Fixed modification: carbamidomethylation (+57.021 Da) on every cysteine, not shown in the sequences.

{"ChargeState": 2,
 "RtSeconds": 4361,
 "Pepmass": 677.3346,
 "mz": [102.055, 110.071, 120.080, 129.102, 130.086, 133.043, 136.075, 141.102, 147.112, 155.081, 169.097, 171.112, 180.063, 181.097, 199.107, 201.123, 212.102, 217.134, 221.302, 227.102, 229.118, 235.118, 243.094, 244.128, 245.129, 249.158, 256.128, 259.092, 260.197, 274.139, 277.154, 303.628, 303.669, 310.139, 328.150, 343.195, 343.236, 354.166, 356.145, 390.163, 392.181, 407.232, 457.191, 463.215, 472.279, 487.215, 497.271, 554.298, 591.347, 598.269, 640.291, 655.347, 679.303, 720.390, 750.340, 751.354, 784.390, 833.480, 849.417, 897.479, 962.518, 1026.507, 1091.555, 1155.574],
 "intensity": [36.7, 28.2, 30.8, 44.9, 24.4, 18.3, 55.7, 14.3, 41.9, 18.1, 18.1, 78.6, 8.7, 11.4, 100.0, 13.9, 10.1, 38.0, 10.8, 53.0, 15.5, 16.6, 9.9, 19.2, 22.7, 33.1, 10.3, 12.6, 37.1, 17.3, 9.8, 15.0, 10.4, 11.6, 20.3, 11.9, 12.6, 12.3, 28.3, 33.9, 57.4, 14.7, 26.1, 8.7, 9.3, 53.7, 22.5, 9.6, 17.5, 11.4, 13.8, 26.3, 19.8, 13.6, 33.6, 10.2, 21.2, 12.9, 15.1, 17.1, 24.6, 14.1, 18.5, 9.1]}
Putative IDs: {"TPEELETFM[+15.9949]LK": "99%"}
Formula: C60H96N12O21S
Bond coverage: 9 of 10
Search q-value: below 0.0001
Measured neutral mass: 1352.655 Da
Ions assigned:
ion	m/z
y1	147.112
y2	260.197
y3	407.232
y4	554.298
y5	655.347
y6	784.390
y7	897.479
y8	1026.507
b2	199.107
b3	328.150
b4	457.191
y1-H2O	129.102
y1-NH3	130.086
y3-CH4SO	343.236
y5-CH4SO	591.347
y6-CH4SO	720.390
y7-CH4SO	833.480
y8-CH4SO	962.518
y9-CH4SO	1091.555
b2-H2O	181.097
b3-H2O	310.139
a2	171.112
int(PEE)	356.145
int(PEELE)	598.269
imm E	102.055
imm F	120.080

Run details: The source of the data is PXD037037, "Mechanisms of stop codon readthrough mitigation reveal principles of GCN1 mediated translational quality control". The study's record names Caenorhabditis elegans and Homo sapiens. Digestion was done with trypsin. Measured on Q Exactive HF (HCD).